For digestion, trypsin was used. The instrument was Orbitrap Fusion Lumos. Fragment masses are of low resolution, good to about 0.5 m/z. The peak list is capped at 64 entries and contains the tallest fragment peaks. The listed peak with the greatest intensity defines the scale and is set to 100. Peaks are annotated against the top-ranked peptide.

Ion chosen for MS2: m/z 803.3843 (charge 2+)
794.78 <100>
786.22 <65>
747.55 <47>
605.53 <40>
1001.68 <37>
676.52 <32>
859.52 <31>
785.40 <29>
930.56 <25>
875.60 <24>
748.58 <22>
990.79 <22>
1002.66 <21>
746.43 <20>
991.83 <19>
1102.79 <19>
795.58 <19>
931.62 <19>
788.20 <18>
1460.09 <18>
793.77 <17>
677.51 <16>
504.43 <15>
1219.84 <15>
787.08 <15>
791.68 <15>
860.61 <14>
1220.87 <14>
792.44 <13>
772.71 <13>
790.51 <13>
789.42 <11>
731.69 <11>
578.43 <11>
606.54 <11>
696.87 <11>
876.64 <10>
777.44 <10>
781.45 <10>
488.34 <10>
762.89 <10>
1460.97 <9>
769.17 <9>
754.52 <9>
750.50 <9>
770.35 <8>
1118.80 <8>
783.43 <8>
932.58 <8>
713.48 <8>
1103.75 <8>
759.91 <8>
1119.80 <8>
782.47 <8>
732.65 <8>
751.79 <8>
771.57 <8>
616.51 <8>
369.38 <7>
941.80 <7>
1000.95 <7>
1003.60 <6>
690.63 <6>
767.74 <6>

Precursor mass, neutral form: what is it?
By the relation M = (m/z − 1.00728) × 2, M is 1604.754 Da.

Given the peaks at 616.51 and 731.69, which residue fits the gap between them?
Gap 115.18: aspartate (D), residue mass 115.03.

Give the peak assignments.
y4	504.43
y5 +T	605.53
y6 +A	676.52
y7 +A	747.55
y9 +GA	875.60
y10 +D	990.79
y11 +Q	1118.80
y12 +T	1219.84
b5	488.34
b6 +Q	616.51
b7 +D	731.69
b9 +GA	859.52
b10 +A	930.56
b11 +A	1001.68
b12 +T	1102.79
b4-H2O	369.38
b7-H2O	713.48
p-H2O++	794.78
y5 isotope	606.54
y6 isotope	677.51
y7 isotope	748.58
b9 isotope	860.61
y9 isotope	876.64
b10 isotope	931.62
b11 isotope	1002.66
b12 isotope	1103.75
y12 isotope	1220.87

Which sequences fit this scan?
(+42.01)-ATTATQDGAAATEEVK [very strong]

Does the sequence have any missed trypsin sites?
No site was missed.

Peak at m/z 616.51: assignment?
m/z 616.51 is b6: the first 6 residues (ATTATQ), charge 1+.

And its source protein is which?
26S proteasome complex subunit SEM1 (SELMODRAFT_415832, D8RXD7), residues 2 to 17 (not unique: other genes encoding it, 1).